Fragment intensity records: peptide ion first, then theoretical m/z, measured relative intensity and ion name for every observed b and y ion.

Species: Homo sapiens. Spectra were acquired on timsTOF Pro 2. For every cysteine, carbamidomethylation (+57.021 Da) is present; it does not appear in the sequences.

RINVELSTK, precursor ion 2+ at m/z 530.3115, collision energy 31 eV
248.160 17 y(2)+
335.193 26 y(3)+
384.235 40 b(3)+
448.277 9 y(4)+
483.304 20 b(4)+
577.319 13 y(5)+
612.346 100 b(5)+
676.388 27 y(6)+
725.430 36 b(6)+
790.430 5 y(7)+
812.462 18 b(7)+
903.515 21 y(8)+
913.510 22 b(8)+

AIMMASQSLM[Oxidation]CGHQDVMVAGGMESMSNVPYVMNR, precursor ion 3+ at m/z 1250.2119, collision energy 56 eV
316.169 58 b(3)+
447.209 62 b(4)+
518.247 56 b(5)+
605.279 75 b(6)+
682.334 23 y(5)+
713.826 47 y(12)++
733.337 100 b(7)+
779.347 68 y(13)++
779.387 51 y(6)+
820.369 78 b(8)+
839.346 62 b(15)++
878.455 29 y(7)+
954.401 65 b(17)++
1079.530 43 y(9)+
1093.989 7 y(20)++
1096.475 55 b(21)++
1210.571 71 y(10)+
1226.547 55 y(22)++
1426.645 29 y(12)+
1485.624 45 b(28)++
1508.649 48 y(27)++
1557.686 45 y(13)+

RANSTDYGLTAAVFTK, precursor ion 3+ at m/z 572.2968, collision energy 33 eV
283.171 2 y(5)++
342.188 10 b(3)+
395.229 23 y(3)+
429.220 16 b(4)+
433.194 29 b(8)++
489.736 15 b(9)++
494.297 20 y(4)+
530.268 34 b(5)+
535.798 17 y(10)++
540.259 18 b(10)++
565.334 38 y(5)+
575.778 17 b(11)++
636.372 71 y(6)+
645.295 74 b(6)+
737.419 87 y(7)+
808.358 32 b(7)+
850.503 15 y(8)+
865.380 100 b(8)+
907.525 14 y(9)+
978.464 21 b(9)+

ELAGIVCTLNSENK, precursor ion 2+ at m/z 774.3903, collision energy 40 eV
390.198 84 y(3)+
477.230 46 y(4)+
484.277 42 b(5)+
591.273 25 y(5)+
704.357 21 y(6)+
743.376 48 b(7)+
805.405 54 y(7)+
844.423 38 b(8)+
965.436 82 y(8)+
1064.504 100 y(9)+
1158.582 6 b(11)+
1234.610 14 y(11)+